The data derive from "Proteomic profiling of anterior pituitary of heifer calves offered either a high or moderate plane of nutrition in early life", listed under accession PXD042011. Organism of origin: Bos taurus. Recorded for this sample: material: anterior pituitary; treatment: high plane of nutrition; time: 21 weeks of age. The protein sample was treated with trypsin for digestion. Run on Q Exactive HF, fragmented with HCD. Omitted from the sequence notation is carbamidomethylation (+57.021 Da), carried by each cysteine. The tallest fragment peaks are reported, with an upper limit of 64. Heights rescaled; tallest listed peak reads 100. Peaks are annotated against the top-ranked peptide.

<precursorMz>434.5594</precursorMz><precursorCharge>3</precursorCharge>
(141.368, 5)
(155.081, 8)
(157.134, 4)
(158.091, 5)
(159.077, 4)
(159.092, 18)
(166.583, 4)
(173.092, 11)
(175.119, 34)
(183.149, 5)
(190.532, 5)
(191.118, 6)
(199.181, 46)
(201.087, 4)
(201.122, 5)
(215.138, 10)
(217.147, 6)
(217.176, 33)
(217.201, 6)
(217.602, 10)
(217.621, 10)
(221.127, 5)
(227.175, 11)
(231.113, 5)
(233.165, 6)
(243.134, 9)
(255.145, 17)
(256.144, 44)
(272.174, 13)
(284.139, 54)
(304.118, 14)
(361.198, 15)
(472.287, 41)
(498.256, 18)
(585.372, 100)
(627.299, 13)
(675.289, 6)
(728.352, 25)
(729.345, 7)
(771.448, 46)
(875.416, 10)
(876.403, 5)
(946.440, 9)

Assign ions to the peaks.
158.091 is y1-17 | 159.092 is imm(W) | 175.119 is y1 | 199.181 is a2 | 227.175 is b2 | 361.198 is y2 | 498.256 is y3 | 627.299 is y4 | 728.352 is y5 | 875.416 is y6

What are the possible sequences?
#1 LLEAFTEHWR | 0.99

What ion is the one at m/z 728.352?
The ion y5 gives the peak at m/z 728.352; it corresponds to the last 5 residues (TEHWR), charge 1+.